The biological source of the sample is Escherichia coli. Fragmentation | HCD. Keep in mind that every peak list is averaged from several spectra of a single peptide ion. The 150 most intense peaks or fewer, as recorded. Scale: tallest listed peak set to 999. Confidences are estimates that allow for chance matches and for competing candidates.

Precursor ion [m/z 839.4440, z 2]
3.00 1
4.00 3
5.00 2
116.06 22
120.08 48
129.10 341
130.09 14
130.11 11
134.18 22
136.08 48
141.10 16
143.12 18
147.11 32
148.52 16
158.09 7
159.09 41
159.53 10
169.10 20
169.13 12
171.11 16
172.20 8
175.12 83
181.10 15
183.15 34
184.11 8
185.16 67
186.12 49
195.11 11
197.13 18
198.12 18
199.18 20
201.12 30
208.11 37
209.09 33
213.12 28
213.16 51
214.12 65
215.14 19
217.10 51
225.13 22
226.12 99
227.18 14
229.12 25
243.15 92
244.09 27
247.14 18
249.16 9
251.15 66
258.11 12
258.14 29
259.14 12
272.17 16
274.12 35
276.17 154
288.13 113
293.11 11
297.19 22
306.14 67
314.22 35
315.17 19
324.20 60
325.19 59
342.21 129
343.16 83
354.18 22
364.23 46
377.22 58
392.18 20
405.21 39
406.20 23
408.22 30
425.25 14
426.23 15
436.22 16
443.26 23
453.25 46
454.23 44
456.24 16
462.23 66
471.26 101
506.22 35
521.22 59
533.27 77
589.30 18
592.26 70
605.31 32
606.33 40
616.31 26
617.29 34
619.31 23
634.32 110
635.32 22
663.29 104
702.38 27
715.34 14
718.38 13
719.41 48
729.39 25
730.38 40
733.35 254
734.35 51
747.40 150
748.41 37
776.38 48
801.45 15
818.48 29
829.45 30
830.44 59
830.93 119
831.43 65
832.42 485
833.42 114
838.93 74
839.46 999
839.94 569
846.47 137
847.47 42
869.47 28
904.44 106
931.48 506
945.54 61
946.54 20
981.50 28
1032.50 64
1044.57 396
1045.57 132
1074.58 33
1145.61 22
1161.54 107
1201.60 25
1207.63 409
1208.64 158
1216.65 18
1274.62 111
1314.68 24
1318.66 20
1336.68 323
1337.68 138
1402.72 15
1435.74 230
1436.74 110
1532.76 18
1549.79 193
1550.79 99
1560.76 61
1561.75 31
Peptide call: KNVEYLVVEAAGETR
Reliability: 0.99
Modifications: none | Formula: C73H120N20O25 | Explained intensity: 61% | Protein: Protein rof (rof, P0AFW8) | Organism: Escherichia coli
Fragment matches: y1 at 175.12, y2 at 276.17, y3 at 405.21, y4 at 462.23, y5 at 533.27, y7 at 733.35, y8 at 832.42, y9 at 931.48, y10 at 1044.57, y11 at 1207.63, y12 at 1336.68, y13 at 1435.74, y13++ at 718.38, y14 at 1549.79, b2 at 243.15, b3 at 342.21, b4 at 471.26, b5 at 634.32, b6 at 747.40, b7 at 846.47, b8 at 945.54, b9 at 1074.58, b10 at 1145.61, b11 at 1216.65, b13 at 1402.72, y1-NH3 at 158.09, y2-NH3 at 259.14, y7-H2O at 715.34, y12-H2O at 1318.66, y14-NH3 at 1532.76, b2-H2O at 225.13, b2-NH3 at 226.12, b3-H2O at 324.20, b3-NH3 at 325.19, b4-H2O at 453.25, b4-NH3 at 454.23, b5-H2O at 616.31, b5-NH3 at 617.29, b6-H2O at 729.39, b6-NH3 at 730.38, b7-NH3 at 829.45, a3 at 314.22, a4 at 443.26, a5 at 606.33, a6 at 719.41, a7 at 818.48, prec-H2O++ at 830.44, prec-NH3++ at 830.93, internal-LV-CO at 185.16, internal-NV-CO at 186.12, internal-VE-CO at 201.12, internal-LV at 213.16, internal-NV at 214.12, internal-VE at 229.12, internal-AGE at 258.11, internal-EY at 293.11, internal-NVE at 343.16, internal-VEY at 392.18, internal-EYL at 406.20, internal-NVEY at 506.22, imm. Y at 136.08, b5 13C at 635.32, y7 13C at 734.35, b6 13C at 748.41, prec-NH3++ 13C at 831.43, y8 13C at 833.42, b7 13C at 847.47, b8 13C at 946.54, y10 13C at 1045.57, y11 13C at 1208.64, y12 13C at 1337.68, y13 13C at 1436.74, y14 13C at 1550.79